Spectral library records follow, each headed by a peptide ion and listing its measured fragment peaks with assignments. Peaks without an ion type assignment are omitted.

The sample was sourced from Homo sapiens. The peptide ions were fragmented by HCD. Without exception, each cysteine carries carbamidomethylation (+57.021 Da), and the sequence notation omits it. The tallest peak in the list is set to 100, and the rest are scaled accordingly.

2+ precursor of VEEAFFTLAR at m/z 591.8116
102.0555 33 E immonium
112.0874 7 R-NH3 immonium
120.0811 80 F immonium
158.0925 8 y1-NH3
175.1191 52 y1
187.1447 6 int TL-CO
197.1285 5 int TL-H2O
201.0883 9 int EA
201.1235 100 a2
215.1395 8 int TL
219.1133 3 int AF
229.1172 56 b2
231.0963 15 int EE-CO
241.0822 12 int EE-H2O
246.1566 8 y2
259.0929 17 int EE
312.1187 8 int EEA-H2O
330.1300 8 int EEA
342.2125 5 y3-NH3
358.1627 14 b3
359.2402 8 y3
378.1814 8 int FFT-H2O
396.1915 6 int FFT
460.2882 28 y4
607.3572 51 y5
754.4246 44 y6
825.4609 45 y7
936.4883 7 y8-H2O
954.5048 57 y8
1083.5376 14 y9
Conf.: 0.99

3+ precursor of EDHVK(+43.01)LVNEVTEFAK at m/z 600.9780
102.0551 8 a1
129.1025 5 y1-H2O
130.0865 4 y1-NH3
147.1131 9 y1
214.1185 7 int VN
216.0983 7 int NE-CO
218.1504 10 y2
226.0823 5 int NE-H2O
231.0979 5 int TE
244.0934 14 int NE
317.6511 4 b5-H2O²⁺
326.6564 7 b5²⁺
343.1615 5 int VNE
365.2187 23 y3
378.1669 7 int TEF
382.1364 8 b3
383.1983 8 b6²⁺
463.1952 4 b4-H2O
469.2376 4 y8²⁺
481.2058 10 b4
494.2611 14 y4
545.7635 6 b9-NH3²⁺
554.2769 7 b9²⁺
595.3095 100 y5
634.2967 8 b5-H2O
635.2782 16 b5-NH3
652.3063 35 b5
694.3783 61 y6
747.3800 9 b6-H2O
748.3632 31 b6-NH3
765.3906 40 b6
805.4086 9 y7-H2O
823.4219 28 y7
847.4336 9 b7-NH3
864.4601 18 b7
920.4402 11 y8-NH3
937.4654 56 y8
978.5020 6 b8
1019.5092 4 y9-NH3
1036.5387 5 y9
1107.5459 5 b9
Conf.: 0.90
Runners-up: (+43.01)-EDHVKLVNEVTEFAK - 0.10

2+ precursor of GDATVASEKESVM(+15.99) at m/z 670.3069
102.0548 11 E immonium
166.0529 100 y1
173.0556 26 b2
201.1227 18 y2-CH4SO
240.1329 21 int VAS-H2O
244.0922 32 b3
258.1432 16 int VAS
265.1212 19 y2
270.1081 20 int DAT-H2O
288.1186 5 int DAT
327.1295 92 b4-H2O
327.1647 6 int SEK-H2O
345.1390 32 b4
345.1775 7 int SEK
369.1748 11 int EKE-H2O
387.1873 5 int EKE
416.2117 14 int ASEK
426.1928 27 b5-H2O
474.2180 18 int SEKE
609.2892 25 y5
738.3313 13 y6
761.3672 5 y7-CH4SO
825.3634 32 y7
832.3986 16 y8-CH4SO
878.3848 5 y8-H2O
896.4048 45 y8
995.4664 12 y9
Conf.: 0.99